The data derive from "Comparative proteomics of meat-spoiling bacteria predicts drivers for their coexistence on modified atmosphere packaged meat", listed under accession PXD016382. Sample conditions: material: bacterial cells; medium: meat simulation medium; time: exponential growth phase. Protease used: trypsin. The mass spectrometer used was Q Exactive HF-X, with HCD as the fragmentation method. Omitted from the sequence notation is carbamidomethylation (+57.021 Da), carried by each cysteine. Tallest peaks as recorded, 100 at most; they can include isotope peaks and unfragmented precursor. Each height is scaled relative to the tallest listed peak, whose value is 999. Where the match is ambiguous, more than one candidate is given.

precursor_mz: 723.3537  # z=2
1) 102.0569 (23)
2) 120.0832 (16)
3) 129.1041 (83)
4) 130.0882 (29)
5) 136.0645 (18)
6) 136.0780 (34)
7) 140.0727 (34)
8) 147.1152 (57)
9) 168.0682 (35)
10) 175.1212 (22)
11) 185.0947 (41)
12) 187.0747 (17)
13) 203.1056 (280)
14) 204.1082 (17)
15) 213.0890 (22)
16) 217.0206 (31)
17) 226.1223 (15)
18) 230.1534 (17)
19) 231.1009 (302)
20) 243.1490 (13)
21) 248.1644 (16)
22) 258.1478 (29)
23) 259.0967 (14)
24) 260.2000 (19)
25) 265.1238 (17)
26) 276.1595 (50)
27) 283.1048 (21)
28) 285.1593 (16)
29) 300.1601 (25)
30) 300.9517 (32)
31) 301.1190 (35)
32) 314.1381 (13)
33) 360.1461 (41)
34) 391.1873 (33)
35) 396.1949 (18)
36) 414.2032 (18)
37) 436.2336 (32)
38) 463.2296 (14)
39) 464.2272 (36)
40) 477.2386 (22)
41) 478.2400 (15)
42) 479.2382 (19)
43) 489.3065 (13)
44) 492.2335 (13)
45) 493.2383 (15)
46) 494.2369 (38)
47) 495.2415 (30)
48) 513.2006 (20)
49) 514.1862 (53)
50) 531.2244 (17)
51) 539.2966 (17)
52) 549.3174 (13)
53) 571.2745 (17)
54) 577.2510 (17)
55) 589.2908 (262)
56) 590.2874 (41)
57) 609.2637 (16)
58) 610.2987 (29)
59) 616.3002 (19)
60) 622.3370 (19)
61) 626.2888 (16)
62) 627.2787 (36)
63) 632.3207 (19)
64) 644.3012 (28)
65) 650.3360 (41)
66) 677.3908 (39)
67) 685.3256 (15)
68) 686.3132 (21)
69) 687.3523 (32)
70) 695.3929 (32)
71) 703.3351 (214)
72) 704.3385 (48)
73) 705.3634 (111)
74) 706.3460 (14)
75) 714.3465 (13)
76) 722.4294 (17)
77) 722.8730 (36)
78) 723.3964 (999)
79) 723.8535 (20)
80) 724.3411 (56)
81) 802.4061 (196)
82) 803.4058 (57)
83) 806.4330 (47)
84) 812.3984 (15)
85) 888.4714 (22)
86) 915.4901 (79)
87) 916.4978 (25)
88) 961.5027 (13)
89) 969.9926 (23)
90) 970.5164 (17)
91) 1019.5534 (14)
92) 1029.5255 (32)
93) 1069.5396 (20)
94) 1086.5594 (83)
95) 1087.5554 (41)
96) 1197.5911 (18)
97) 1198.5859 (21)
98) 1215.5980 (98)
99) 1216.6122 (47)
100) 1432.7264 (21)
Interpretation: TEEGNLVNPTDEK (99%)
Calculated mass: 1444.6682 Da
Precursor error: +17.1 ppm
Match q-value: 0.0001
Species: Brochothrix thermosphacta
Fragment assignments: {"147.1152": "y(1)+", "276.1595": "y(2)+", "391.1873": "y(3)+", "492.2335": "y(4)+", "589.2908": "y(5)+", "703.3351": "y(6)+", "802.4061": "y(7)+", "915.4901": "y(8)+", "1029.5255": "y(9)+", "1086.5594": "y(10)+", "1215.5980": "y(11)+", "231.1009": "b(2)+", "360.1461": "b(3)+", "644.3012": "b(6)+", "129.1041": "y(1)-H2O+", "130.0882": "y(1)-NH3+", "258.1478": "y(2)-H2O+", "571.2745": "y(5)-H2O+", "685.3256": "y(6)-H2O+", "686.3132": "y(6)-NH3+", "1069.5396": "y(10)-NH3+", "1197.5911": "y(11)-H2O+", "1198.5859": "y(11)-NH3+", "213.0890": "b(2)-H2O+", "513.2006": "b(5)-H2O+", "514.1862": "b(5)-NH3+", "626.2888": "b(6)-H2O+", "203.1056": "a(2)+", "616.3002": "a(6)+", "714.3465": "p-H2O++", "187.0747": "int EG", "259.0967": "int EE", "285.1593": "int GNL", "301.1190": "int EGN", "314.1381": "int PTD", "414.2032": "int EGNL", "102.0569": "imm(E)", "204.1082": "a(2)+ M+1", "704.3385": "y(6)+ M+1", "803.4058": "y(7)+ M+1", "916.4978": "y(8)+ M+1", "1087.5554": "y(10)+ M+1"}